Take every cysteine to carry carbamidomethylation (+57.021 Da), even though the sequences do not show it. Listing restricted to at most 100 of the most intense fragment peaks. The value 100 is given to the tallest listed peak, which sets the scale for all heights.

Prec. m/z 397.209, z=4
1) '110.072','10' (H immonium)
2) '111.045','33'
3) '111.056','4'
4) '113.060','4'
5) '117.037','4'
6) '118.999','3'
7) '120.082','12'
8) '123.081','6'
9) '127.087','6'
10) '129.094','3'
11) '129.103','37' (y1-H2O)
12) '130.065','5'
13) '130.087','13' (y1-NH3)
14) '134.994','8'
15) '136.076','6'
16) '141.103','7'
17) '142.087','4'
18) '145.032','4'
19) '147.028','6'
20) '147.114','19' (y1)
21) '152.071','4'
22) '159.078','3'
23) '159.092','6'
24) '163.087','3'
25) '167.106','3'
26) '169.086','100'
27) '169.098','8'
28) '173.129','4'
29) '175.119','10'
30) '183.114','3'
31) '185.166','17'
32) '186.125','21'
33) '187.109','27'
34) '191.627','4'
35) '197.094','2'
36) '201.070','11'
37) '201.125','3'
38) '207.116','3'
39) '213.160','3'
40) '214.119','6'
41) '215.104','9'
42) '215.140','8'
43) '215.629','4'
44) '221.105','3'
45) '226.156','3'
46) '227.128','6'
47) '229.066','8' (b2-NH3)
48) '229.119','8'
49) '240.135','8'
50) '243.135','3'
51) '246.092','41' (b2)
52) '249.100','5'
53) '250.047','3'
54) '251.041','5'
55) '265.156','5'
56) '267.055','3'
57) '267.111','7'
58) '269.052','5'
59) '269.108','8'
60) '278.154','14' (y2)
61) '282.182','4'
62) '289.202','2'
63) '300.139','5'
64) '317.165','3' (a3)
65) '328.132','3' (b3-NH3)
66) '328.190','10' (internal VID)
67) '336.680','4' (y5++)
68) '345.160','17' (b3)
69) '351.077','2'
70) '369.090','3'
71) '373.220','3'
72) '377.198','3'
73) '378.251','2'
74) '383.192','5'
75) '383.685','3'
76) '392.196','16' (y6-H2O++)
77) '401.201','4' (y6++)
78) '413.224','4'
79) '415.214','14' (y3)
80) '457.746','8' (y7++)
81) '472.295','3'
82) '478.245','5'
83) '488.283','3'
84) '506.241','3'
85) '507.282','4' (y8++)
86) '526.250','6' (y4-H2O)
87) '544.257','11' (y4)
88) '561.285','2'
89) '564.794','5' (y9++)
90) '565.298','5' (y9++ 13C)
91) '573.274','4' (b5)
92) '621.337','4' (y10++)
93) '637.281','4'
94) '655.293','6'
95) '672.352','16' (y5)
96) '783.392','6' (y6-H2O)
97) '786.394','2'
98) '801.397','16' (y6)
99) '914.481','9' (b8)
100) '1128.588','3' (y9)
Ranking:
1. MNVIDVIEKEHMK - almost certain, 99%
Monoisotopic mass: 1584.8004 Da; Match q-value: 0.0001; Source protein: Large ribosomal subunit protein bL19 (RPL19, Q1Q245); Neutral mass: 1584.807 Da

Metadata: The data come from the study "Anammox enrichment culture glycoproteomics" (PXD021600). Species listed for the study: Candidatus Kuenenia stuttgartensis and Candidatus Brocadia sapporoensis. Sample details: material: enrichment culture biomass. Cleaved with trypsin. Mass spectrometer Q Exactive, fragmentation HCD.